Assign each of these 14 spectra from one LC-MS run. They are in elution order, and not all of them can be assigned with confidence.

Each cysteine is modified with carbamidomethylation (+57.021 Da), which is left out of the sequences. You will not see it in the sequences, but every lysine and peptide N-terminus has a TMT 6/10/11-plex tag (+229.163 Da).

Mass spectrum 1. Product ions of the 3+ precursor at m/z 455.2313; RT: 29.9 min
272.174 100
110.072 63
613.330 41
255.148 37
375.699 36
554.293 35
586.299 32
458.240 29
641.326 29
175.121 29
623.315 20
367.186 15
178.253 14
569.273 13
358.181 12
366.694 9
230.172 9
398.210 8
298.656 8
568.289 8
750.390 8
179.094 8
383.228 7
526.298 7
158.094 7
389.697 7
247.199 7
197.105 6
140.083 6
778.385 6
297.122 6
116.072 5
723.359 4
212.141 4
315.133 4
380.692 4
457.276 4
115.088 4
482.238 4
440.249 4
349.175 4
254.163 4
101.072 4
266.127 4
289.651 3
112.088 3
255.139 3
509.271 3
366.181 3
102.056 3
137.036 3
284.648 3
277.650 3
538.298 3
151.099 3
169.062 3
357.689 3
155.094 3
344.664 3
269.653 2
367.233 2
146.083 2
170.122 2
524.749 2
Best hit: H[Oxidation]GNSHQGEPR (75%)
Matched peaks: 101.07 immonium Q, 102.06 immonium E, 110.07 immonium H, 112.09 immonium R-NH3, 158.09 y(1)-NH3, 175.12 y(1), 230.17 intact tag, 254.16 y(2)-H2O, 255.15 y(2)-NH3, 266.13 internal-HQ, 272.17 y(2), 277.65 b(3)²⁺, 284.65 y(5)-H2O²⁺, 297.12 internal-QGE-H2O, 315.13 internal-QGE, 380.69 b(5)-H2O²⁺, 383.23 b(1), 389.70 b(5)²⁺, 440.25 b(2), 458.24 y(4), 482.24 b(7)²⁺, 526.30 a(3), 554.29 b(3), 568.29 y(5)-H2O, 569.27 y(5)-NH3, 586.30 y(5), 613.33 a(4), 623.32 b(4)-H2O, 641.33 b(4), 723.36 y(6), 750.39 a(5), 778.39 b(5)

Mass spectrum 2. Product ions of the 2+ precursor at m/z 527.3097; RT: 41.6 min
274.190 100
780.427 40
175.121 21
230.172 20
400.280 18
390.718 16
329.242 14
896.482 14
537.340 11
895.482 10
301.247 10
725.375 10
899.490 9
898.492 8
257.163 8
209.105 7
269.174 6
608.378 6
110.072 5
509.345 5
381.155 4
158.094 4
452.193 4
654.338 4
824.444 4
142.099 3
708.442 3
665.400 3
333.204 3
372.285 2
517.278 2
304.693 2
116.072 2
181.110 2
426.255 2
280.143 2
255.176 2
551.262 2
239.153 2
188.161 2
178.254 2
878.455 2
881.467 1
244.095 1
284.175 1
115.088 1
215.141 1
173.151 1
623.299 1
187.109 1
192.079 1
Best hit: VAHAGDVR (99%)
Modifications: only the fixed ones
Monoisotopic mass: 1052.5930 Da
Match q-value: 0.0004
Cleavage: one end was not made by the enzyme
Matched peaks: 110.07 immonium H, 158.09 y(1)-NH3, 175.12 y(1), 181.11 internal-AH-CO, 209.11 internal-AH, 230.17 intact tag, 244.10 internal-AGD, 257.16 y(2)-NH3, 274.19 y(2), 280.14 internal-AHA, 301.25 a(1), 304.69 b(4)²⁺, 329.24 b(1), 333.20 b(5)²⁺, 372.29 a(2), 381.16 internal-HAGD, 390.72 b(6)²⁺, 400.28 b(2), 509.35 a(3), 517.28 y(5), 537.34 b(3), 608.38 b(4), 654.34 y(6), 665.40 b(5), 725.38 y(7), 780.43 b(6)

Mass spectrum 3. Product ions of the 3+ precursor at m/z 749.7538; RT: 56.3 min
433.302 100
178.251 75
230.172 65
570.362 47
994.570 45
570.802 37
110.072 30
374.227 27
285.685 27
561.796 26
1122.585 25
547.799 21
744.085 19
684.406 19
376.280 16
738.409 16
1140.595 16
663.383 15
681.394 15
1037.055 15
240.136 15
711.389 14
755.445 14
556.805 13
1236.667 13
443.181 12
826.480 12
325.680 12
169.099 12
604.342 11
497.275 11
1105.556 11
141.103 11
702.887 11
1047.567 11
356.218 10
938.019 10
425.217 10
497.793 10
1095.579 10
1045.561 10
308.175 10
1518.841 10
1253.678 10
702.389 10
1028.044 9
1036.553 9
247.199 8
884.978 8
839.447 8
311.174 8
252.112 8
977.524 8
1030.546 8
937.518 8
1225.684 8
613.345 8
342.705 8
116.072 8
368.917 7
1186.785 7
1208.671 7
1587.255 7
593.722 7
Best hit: no reliable match

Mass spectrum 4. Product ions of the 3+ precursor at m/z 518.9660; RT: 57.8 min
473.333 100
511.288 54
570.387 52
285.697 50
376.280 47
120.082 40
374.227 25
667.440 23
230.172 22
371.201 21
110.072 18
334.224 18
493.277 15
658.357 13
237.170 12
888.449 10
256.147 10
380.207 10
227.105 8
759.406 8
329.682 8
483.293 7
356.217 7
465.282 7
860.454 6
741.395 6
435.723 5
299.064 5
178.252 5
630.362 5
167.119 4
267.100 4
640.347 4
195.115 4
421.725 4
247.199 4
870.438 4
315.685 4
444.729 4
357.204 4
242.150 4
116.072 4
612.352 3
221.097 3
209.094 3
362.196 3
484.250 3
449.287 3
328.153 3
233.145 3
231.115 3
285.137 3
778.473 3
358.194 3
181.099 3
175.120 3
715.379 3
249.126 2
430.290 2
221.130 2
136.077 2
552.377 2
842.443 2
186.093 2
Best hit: no peptide assigned

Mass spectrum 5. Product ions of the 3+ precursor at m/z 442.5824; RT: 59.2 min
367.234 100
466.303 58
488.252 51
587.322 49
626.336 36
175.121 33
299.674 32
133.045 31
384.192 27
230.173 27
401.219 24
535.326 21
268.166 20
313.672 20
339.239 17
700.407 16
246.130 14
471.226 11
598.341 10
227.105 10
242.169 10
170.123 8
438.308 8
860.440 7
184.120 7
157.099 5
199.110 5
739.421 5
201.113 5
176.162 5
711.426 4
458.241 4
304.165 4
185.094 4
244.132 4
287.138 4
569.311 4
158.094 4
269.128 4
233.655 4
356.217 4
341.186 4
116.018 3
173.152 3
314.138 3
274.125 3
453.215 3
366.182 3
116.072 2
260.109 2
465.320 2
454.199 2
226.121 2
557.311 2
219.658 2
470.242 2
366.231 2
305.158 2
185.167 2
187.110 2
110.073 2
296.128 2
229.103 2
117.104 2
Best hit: HVCIVSPER (99%)
Modifications: only the fixed ones
Monoisotopic mass: 1324.7124 Da
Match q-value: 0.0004
Cleavage: one end was not made by the enzyme
Matched peaks: 110.07 immonium H, 133.05 immonium C(cam), 157.10 internal-SP-CO, 158.09 y(1)-NH3, 175.12 y(1), 184.12 b(1)²⁺, 185.09 internal-SP, 187.11 internal-VS, 199.11 internal-PE-CO, 201.11 y(3)²⁺, 227.11 internal-PE, 230.17 intact tag, 233.66 b(2)²⁺, 246.13 internal-CI-CO, 260.11 internal-VC, 274.13 internal-CI, 287.14 y(2)-NH3, 296.13 internal-SPE-H2O, 304.17 y(2), 313.67 b(3)²⁺, 314.14 internal-SPE, 339.24 a(1), 367.23 b(1), 384.19 y(3)-NH3, 401.22 y(3), 438.31 a(2), 466.30 b(2), 470.24 y(4)-H2O, 471.23 y(4)-NH3, 488.25 y(4), 569.31 y(5)-H2O, 587.32 y(5), 598.34 a(3), 626.34 b(3), 700.41 y(6), 711.43 a(4), 739.42 b(4), 860.44 y(7)

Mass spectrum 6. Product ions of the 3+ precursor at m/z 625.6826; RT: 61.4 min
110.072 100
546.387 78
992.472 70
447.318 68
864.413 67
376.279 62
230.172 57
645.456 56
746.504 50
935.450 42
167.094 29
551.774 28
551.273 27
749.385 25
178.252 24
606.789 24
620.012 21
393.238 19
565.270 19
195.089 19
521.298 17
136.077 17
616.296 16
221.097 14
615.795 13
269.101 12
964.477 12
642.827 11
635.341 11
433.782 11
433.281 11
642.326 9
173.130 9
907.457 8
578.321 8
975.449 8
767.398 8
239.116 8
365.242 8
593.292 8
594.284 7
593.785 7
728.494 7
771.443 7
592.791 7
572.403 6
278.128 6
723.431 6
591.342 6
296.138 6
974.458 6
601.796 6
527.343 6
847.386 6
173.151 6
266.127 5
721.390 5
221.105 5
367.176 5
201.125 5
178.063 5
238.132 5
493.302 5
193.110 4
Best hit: YQGGNN[Deamidated]AGHTVVAK (98%)
Modifications: deamidation on N6
Monoisotopic mass: 1874.0052 Da
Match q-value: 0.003
Matched peaks: 110.07 immonium H, 136.08 immonium Y, 167.09 internal-GH-CO, 173.13 internal-TV-CO, 195.09 internal-GH, 201.13 internal-TV, 221.11 internal-HT-H2O, 230.17 intact tag, 239.12 internal-HT, 266.13 internal-AGH, 278.13 internal-GHT-H2O, 296.14 internal-GHT, 365.24 a(1), 367.18 internal-AGHT, 376.28 y(1), 393.24 b(1), 433.28 y(6)-H2O²⁺, 433.78 y(6)-H2O²⁺ 13C, 447.32 y(2), 493.30 a(2), 521.30 b(2), 546.39 y(3), 565.27 b(9)²⁺, 578.32 b(3), 606.79 b(10)-H2O²⁺, 615.80 b(10)²⁺, 616.30 b(10)²⁺ 13C, 620.01 parent-NH3³⁺, 635.34 b(4), 645.46 y(4), 721.39 a(5), 728.49 y(5)-H2O, 746.50 y(5), 749.39 b(5), 847.39 b(6)-NH3, 864.41 b(6), 907.46 a(7), 935.45 b(7), 964.48 a(8), 974.46 b(8)-H2O, 975.45 b(8)-NH3, 992.47 b(8)

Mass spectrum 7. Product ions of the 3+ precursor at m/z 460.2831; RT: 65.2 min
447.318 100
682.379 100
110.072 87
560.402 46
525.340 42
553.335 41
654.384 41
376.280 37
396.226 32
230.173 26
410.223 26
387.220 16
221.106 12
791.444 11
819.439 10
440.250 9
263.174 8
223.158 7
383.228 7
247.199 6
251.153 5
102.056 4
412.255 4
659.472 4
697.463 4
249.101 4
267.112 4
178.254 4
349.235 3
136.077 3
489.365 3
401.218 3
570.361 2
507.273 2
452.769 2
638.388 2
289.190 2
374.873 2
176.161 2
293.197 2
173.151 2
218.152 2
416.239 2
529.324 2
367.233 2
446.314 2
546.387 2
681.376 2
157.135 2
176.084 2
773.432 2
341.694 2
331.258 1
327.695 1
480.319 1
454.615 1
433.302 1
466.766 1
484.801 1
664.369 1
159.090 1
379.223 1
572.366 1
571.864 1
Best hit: H[Oxidation]GLEHLAK (75%)
Matched peaks: 102.06 immonium E, 110.07 immonium H, 223.16 internal-HL-CO, 230.17 intact tag, 249.10 internal-EH-H2O, 251.15 internal-HL, 267.11 internal-EH, 341.69 b(4)²⁺, 349.24 y(4)²⁺, 376.28 y(1), 383.23 b(1), 401.22 b(5)-H2O²⁺, 410.22 b(5)²⁺, 412.26 a(2), 440.25 b(2), 447.32 y(2), 466.77 b(6)²⁺, 525.34 a(3), 553.34 b(3), 560.40 y(3), 654.38 a(4), 664.37 b(4)-H2O, 682.38 b(4), 697.46 y(4), 791.44 a(5), 819.44 b(5)

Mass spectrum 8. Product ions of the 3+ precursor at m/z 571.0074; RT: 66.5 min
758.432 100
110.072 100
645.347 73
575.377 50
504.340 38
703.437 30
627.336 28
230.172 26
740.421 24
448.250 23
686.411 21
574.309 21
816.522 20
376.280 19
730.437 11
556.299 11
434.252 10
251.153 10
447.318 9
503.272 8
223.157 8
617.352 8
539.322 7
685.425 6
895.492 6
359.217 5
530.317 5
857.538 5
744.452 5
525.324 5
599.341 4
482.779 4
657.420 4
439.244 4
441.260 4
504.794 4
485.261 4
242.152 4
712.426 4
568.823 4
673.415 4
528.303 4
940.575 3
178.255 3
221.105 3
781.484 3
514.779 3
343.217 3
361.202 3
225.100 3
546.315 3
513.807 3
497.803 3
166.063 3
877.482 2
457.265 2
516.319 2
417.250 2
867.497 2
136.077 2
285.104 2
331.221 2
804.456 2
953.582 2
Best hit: no reliable match

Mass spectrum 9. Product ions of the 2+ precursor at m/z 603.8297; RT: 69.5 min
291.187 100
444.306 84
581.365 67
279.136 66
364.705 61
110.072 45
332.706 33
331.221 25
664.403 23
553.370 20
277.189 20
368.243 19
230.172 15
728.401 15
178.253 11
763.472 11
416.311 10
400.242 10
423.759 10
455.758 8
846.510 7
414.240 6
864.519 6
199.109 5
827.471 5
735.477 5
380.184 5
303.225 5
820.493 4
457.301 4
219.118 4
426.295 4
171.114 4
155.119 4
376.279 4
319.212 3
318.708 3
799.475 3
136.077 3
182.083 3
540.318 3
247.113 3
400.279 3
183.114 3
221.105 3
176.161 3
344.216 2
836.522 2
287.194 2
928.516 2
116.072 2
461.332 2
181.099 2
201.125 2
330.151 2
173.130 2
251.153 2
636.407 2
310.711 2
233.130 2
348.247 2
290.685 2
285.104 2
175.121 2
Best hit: TLHM[Oxidation]VTPY (99%)
Modifications: oxidation on M4
Monoisotopic mass: 1205.6317 Da
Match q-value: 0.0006
Cleavage: one end was not made by the enzyme
Matched peaks: 110.07 immonium H, 136.08 immonium Y, 171.11 internal-TP-CO, 173.13 internal-VT-CO, 181.10 internal-TP-H2O, 182.08 y(1), 183.11 internal-VT-H2O, 199.11 internal-TP, 201.13 internal-VT, 219.12 internal-M[Oxidation]V-CO, 230.17 intact tag, 247.11 internal-M[Oxidation]V, 251.15 internal-LH, 279.14 y(2), 285.10 internal-HM[Oxidation], 303.23 a(1), 331.22 b(1), 364.71 b(4)²⁺, 380.18 y(3), 414.24 b(5)²⁺, 416.31 a(2), 426.30 b(2)-H2O, 444.31 b(2), 455.76 b(6)-H2O²⁺, 553.37 a(3), 581.37 b(3), 664.40 b(4)-CH4SO, 728.40 b(4), 763.47 b(5)-CH4SO, 799.48 a(5), 827.47 b(5), 864.52 b(6)-CH4SO, 928.52 b(6)

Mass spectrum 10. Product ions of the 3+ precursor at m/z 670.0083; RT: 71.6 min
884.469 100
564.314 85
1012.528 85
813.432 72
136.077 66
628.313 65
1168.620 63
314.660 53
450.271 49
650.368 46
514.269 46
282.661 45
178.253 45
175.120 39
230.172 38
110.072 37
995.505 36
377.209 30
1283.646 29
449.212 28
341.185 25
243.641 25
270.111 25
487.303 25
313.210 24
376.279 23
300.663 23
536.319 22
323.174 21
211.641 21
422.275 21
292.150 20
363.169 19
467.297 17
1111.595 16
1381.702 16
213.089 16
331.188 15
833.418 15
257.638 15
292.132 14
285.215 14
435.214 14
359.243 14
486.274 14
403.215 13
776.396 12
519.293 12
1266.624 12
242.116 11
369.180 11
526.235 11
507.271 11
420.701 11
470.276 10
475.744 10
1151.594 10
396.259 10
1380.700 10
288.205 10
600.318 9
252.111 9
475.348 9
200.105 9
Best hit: M[Oxidation]HNPN[Deamidated]GVQAYYQAIR (99%)
Modifications: oxidation on M1 and deamidation on N5
Monoisotopic mass: 2006.9835 Da
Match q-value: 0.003
Matched peaks: 110.07 immonium H, 136.08 immonium Y, 175.12 y(1), 200.11 internal-QA, 213.09 internal-PN[Deamidated], 230.17 intact tag, 252.11 internal-HN, 257.64 b(2)²⁺, 270.11 internal-PN[Deamidated]G, 288.21 y(2), 292.13 internal-YQ, 314.66 b(3)²⁺, 359.24 y(3), 363.17 internal-QAY, 369.18 internal-PN[Deamidated]GV, 377.21 b(1), 420.70 b(5)²⁺, 449.21 b(6)²⁺, 450.27 b(2)-CH4SO, 470.28 y(4)-NH3, 486.27 a(2), 487.30 y(4), 514.27 b(2), 526.24 internal-QAYY, 564.31 b(3)-CH4SO, 600.32 a(3), 628.31 b(3), 650.37 y(5), 776.40 b(5)-CH4SO, 813.43 y(6), 833.42 b(6)-CH4SO, 884.47 y(7), 995.51 y(8)-NH3, 1012.53 y(8), 1111.60 y(9), 1151.59 y(10)-NH3, 1168.62 y(10), 1266.62 y(11)-NH3, 1283.65 y(11), 1380.70 y(12), 1381.70 y(12) 13C

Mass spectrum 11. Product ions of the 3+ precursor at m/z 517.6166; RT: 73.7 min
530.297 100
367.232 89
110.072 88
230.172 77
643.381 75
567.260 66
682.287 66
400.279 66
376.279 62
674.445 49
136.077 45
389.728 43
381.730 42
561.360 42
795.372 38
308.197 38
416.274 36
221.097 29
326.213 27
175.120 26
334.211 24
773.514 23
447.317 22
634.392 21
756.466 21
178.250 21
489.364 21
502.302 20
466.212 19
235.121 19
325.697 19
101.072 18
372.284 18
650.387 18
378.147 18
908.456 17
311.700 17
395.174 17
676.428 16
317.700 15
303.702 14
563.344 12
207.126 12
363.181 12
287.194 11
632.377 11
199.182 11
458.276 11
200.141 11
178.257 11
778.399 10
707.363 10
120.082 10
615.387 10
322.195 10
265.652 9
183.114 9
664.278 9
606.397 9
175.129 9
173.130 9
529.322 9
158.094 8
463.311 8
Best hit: HYIIIDTAGM[Dioxidation]R (85%)
Modifications: dioxidation on M10
Monoisotopic mass: 1549.8126 Da
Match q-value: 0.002
Matched peaks: 110.07 immonium H, 136.08 immonium Y, 158.09 y(1)-NH3, 175.12 y(1), 230.17 intact tag, 265.65 b(2)²⁺, 322.20 b(3)²⁺, 367.23 b(1), 378.15 y(3)-NH3, 395.17 y(3), 466.21 y(4), 502.30 a(2), 530.30 b(2), 567.26 y(5), 615.39 a(3), 643.38 b(3), 664.28 y(6)-H2O, 682.29 y(6), 756.47 b(4), 795.37 y(7), 908.46 y(8)

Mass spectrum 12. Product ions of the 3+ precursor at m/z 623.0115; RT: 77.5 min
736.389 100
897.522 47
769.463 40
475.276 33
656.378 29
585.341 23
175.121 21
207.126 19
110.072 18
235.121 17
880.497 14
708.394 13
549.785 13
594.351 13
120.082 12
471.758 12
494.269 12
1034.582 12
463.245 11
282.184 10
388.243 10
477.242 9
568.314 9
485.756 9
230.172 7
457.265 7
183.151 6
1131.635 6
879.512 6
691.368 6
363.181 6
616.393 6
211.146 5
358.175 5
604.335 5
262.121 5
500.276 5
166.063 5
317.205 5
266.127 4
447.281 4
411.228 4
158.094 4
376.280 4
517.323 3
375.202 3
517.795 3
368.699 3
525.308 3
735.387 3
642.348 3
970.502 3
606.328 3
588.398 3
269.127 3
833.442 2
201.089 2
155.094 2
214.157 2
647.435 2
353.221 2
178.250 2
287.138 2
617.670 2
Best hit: SASFNPHQIAPLAER (99%)
Modifications: only the fixed ones
Monoisotopic mass: 1865.9951 Da
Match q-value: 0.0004
Cleavage: one end was not made by the enzyme
Matched peaks: 110.07 immonium H, 120.08 immonium F, 158.09 y(1)-NH3, 175.12 y(1), 183.15 internal-PL-CO, 201.09 internal-AE, 207.13 internal-PH-CO, 211.15 internal-PL, 230.17 intact tag, 235.12 internal-PH, 262.12 internal-FN, 266.13 internal-HQ, 282.18 internal-IAP, 287.14 y(2)-NH3, 317.21 b(1), 353.22 internal-APLA, 358.18 y(3)-NH3, 363.18 internal-PHQ, 375.20 y(3), 388.24 b(2), 411.23 internal-PLAE, 447.28 a(3), 457.27 b(3)-H2O, 475.28 b(3), 477.24 b(7)-NH3²⁺, 485.76 b(7)²⁺, 517.80 y(9)²⁺, 549.79 b(8)²⁺, 568.31 y(5)-NH3, 585.34 y(5), 604.34 b(4)-H2O, 606.33 b(9)²⁺, 656.38 y(6), 708.39 a(5), 736.39 b(5), 769.46 y(7), 833.44 b(6), 879.51 y(8)-H2O, 880.50 y(8)-NH3, 897.52 y(8), 970.50 b(7), 1034.58 y(9), 1131.64 y(10)

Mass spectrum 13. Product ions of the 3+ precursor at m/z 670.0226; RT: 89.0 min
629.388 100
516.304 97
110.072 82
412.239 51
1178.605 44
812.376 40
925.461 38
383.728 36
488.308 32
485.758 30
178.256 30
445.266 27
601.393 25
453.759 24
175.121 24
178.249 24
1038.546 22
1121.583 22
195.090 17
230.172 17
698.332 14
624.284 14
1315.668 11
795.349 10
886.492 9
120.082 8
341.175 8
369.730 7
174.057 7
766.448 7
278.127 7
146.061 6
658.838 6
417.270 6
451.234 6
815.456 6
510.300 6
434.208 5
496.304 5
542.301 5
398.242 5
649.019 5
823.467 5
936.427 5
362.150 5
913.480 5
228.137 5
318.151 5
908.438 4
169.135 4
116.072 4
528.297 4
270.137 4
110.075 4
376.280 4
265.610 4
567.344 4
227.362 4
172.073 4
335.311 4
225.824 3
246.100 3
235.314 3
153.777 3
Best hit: TNAIHGM[Oxidation]LLNGW[Trp->Kynurenin]FER (90%)
Modifications: oxidation on M7 and oxidation to kynurenine on W12
Monoisotopic mass: 2007.0199 Da
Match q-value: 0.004
Matched peaks: 110.07 immonium H, 120.08 immonium F, 172.07 internal-NG, 175.12 y(1), 195.09 internal-HG, 228.14 internal-LN, 230.17 intact tag, 318.15 internal-GM[Oxidation]L, 362.15 internal-NGW[Trp->Kynurenin], 383.73 b(5)²⁺, 398.24 internal-LLNG, 412.24 b(6)²⁺, 417.27 a(2), 434.21 y(3)-NH3, 445.27 b(2), 451.23 y(3), 485.76 b(7)²⁺, 488.31 a(3), 516.30 b(3), 542.30 b(8)²⁺, 601.39 a(4), 624.28 y(4)-NH3, 629.39 b(4), 698.33 y(5), 766.45 b(5), 795.35 y(6)-NH3, 812.38 y(6), 823.47 b(6), 908.44 y(7)-NH3, 925.46 y(7), 1038.55 y(8), 1121.58 y(9)-CH4SO, 1178.61 y(10)-CH4SO, 1315.67 y(11)-CH4SO

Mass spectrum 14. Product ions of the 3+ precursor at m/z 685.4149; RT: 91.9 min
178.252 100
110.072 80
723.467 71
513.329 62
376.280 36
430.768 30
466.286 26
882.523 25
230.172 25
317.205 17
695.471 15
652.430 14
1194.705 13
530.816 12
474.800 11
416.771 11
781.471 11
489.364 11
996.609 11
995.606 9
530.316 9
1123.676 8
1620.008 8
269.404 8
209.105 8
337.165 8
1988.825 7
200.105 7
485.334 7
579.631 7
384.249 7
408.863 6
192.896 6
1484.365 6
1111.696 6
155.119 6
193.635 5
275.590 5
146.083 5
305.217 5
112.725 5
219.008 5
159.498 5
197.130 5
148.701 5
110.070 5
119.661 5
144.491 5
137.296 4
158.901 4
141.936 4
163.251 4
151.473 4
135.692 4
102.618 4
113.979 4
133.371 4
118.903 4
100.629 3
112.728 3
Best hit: SPVPLHAQLTEYIK (99%)
Modifications: only the fixed ones
Monoisotopic mass: 2053.1978 Da
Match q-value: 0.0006
Cleavage: one end was not made by the enzyme
Matched peaks: 110.07 immonium H, 197.13 internal-PV, 200.11 internal-AQ, 209.11 internal-HA, 230.17 intact tag, 317.21 b(1), 337.17 internal-HAQ, 376.28 y(1), 430.77 b(6)²⁺, 466.29 b(7)²⁺, 485.33 a(3), 489.36 y(2), 513.33 b(3), 530.32 b(8)²⁺, 530.82 b(8)²⁺ 13C, 652.43 y(3), 695.47 a(5), 723.47 b(5), 781.47 y(4), 882.52 y(5), 995.61 y(6), 996.61 y(6) 13C, 1123.68 y(7), 1194.71 y(8)

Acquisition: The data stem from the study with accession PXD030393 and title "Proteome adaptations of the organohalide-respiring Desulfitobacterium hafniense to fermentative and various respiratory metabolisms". The sample was sourced from Desulfitobacterium hafniense DCB-2. Sample conditions: strain: DCB-2; material: cells; extract: OFF-Gel peptide fraction; fraction: 09. The protease here was trypsin. Mass spectrometer Orbitrap Fusion Lumos, fragmentation HCD.